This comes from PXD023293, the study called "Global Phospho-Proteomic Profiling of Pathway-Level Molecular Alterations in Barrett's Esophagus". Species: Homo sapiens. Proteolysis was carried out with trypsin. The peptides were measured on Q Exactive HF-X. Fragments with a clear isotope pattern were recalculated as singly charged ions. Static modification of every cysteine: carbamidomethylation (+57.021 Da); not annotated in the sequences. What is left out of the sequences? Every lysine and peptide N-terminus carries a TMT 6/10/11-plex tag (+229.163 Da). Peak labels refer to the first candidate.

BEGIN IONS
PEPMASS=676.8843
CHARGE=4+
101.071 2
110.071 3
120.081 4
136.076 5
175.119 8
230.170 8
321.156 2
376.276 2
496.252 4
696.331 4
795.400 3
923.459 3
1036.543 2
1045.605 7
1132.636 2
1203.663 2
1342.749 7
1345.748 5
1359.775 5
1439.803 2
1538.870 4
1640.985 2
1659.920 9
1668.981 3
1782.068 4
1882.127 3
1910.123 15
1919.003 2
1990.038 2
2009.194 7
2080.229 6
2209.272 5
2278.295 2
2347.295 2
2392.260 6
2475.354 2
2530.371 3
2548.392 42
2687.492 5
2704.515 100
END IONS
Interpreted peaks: 2704.52 parent, 1910.12 b14, 1659.92 y15, 230.17 whole tag, 175.12 y1, 1045.61 b6, 1342.75 b9-NH3, 2009.19 b15, 2080.23 b16, 136.08 immonium Y, 2209.27 b17, 1345.75 y12, 1359.78 b9, 696.33 y6, 1538.87 b11-NH3, 1782.07 b13, 496.25 y4, 795.40 y7, 1668.98 b12, 1882.13 a14, 923.46 y8, 1036.54 y9, 2278.30 b18-H2O, 1132.64 b7, 321.16 y2-NH3, 1990.04 y19, 1439.80 b10-NH3, 1919.00 y18, 101.07 immonium Q, 1640.99 a12, 2347.30 y20
Leading candidate: QKASGDSARPVLLQVAESAYR
Confidence in the match: near certain
Mods: only the fixed ones
Formula: C112[13C]8H200N32[15N]2O36
Calculated mass: 2703.5074 Da
Matched intensity: 77%
Bond coverage: 13 of 20
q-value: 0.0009
From protein: Electrogenic aspartate/glutamate antiporter SLC25A13, mitochondrial (SLC25A13, Q9UJS0)
Protein positions: 311-331
Organism: Homo sapiens
Precursor neutral mass: 2703.508 Da
Order not fixed by the main ion series: S4-D6, A8-R9, P10-L12, S18-Y20